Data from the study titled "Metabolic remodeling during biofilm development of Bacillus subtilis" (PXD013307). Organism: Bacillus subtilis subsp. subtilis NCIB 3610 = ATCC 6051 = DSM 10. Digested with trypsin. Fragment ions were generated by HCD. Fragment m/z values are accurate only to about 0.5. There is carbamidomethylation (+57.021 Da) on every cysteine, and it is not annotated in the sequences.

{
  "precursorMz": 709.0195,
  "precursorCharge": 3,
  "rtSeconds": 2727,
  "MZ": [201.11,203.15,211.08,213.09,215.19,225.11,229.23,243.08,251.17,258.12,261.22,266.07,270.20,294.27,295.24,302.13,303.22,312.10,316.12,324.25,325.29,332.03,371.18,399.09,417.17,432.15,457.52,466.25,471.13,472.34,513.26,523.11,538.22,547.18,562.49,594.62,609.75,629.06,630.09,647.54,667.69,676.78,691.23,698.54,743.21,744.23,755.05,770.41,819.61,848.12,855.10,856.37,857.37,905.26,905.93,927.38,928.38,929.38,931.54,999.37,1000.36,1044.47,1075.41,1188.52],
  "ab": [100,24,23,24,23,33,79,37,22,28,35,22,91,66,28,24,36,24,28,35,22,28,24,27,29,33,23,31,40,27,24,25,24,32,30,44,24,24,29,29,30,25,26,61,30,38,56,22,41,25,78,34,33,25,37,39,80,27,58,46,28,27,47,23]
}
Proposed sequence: SDLTAELTSYIQQKDEQR (prob. 0.99)
Modifications: none; Molecular formula: C89H145N25O35; Theoretical neutral mass: 2124.0335 Da; Intensity explained: 26%; Backbone bonds with an ion: 11 of 17; Protein: Bifunctional homocysteine S-methyltransferase/5,10-methylenetetrahydrofolate reductase (yitJ, O06745); Residues: 589-606; Species: Bacillus subtilis; Residues the ladder does not order: S1-D2, T8-Y10, Q12-K14, Q17-R18
Peak assignments: b2 (203.15); y2 (303.22); b3 (316.12); b4 (417.17); y3 (432.15); y11(3+) or y7(2+) (466.25); y8(2+) (523.11); y4 (547.18); y11(2+) (698.54); y12(2+) (755.05); y13(2+) (819.61); y14(2+) (855.10); y15(2+) (905.93); y7 (931.54); y8 (1044.47)